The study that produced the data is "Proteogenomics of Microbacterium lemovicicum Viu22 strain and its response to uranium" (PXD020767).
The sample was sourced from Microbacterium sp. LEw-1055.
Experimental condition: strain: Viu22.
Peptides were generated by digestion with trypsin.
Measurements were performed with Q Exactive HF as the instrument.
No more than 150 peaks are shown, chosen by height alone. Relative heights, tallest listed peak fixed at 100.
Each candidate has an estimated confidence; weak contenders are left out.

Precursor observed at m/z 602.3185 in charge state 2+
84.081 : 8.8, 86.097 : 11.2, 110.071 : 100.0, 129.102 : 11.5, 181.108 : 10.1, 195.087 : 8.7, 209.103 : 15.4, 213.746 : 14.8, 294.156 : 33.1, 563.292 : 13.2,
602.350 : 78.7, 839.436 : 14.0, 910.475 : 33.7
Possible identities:
  VGHAYLFSGPR | 0.90
Monoisotopic mass: 1202.6196 Da; Bonds covered: 3 of 10
Peak identities: 563.292: y5 | 839.436: y7 | 910.475: y8 | 294.156: b3 | 129.102: a2 | 181.108: int(HA-CO) | 195.087: int(GH) | 209.103: int(HA) | 86.097: immonium L/I | 110.071: immonium H